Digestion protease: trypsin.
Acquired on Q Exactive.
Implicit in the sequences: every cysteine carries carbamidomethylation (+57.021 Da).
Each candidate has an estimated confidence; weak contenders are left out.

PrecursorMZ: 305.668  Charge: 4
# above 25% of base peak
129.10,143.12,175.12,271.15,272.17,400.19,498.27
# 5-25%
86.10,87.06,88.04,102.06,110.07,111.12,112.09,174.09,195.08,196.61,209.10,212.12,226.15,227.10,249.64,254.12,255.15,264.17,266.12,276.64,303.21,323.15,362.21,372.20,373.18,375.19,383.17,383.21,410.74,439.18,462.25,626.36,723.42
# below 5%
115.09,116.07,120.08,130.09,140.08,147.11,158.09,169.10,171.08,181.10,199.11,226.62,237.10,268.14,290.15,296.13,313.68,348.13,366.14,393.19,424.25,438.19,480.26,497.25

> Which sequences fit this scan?
NREPPKPEPR
ID confidence: 0.99

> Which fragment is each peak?
a1+ 87.06
imm E 102.06
imm R-NH3 112.09
y1-NH3+ 158.09
y1+ 175.12
internal-EP-CO 199.11
internal-PK 226.15
internal-EP 227.10
y4++ 249.64
b2-NH3+ 254.12
y2-NH3+ 255.15
b2+ 271.15
y2+ 272.17
y5++ 313.68
y6++ 362.21
a3+ 372.20
b3-NH3+ 383.17
b3+ 400.19
y7++ 410.74
y4-H2O+ 480.26
b4+ 497.25
y4+ 498.27
y5+ 626.36
y6+ 723.42